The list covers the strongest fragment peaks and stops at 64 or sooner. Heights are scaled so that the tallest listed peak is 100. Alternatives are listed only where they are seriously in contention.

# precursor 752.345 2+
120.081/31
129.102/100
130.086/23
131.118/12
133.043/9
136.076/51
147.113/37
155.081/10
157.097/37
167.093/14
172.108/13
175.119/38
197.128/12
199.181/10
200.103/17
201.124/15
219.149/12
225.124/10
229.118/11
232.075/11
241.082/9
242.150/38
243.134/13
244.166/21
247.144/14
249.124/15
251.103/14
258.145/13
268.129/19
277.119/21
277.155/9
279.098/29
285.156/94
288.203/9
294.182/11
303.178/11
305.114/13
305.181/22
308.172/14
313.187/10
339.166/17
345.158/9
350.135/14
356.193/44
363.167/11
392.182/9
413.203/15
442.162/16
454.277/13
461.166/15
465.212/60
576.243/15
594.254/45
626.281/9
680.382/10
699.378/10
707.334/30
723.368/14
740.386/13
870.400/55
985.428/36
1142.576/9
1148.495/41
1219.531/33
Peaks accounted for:
ion	m/z
y1	147.113
y3	305.181
y4	465.212
y5	594.254
y6	707.334
y7	870.400
y8	985.428
y9	1148.495
y10	1219.531
b1	157.097
b2	285.156
b3	356.193
y1-NH3	130.086
y2-NH3	201.124
y5-H2O	576.243
b2-NH3	268.129
b3-NH3	339.166
a1	129.102
int(QA-CO)	172.108
int(QA)	200.103
int(LE-H2O)	225.124
int(LE)	243.134
int(YD-CO)	251.103
int(YL)	277.155
int(YD)	279.098
int(AYD)	350.135
int(QAY)	363.167
int(DYL)	392.182
int(YDY)	442.162
Imm-C(cam)	133.043
Imm-Y	136.076
Proposed peptide: (carb)-IQAYDYLEC(cam)SAK, probability 0.99
Molecular formula: C65H98N16O23S | Theoretical neutral mass: 1502.6711 Da | Explained intensity: 66% | Bonds covered: 10 of 11 | Order taken from the database: S10-A11

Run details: Sample origin: Homo sapiens. The digesting enzyme was trypsin. Which fragmentation method? HCD.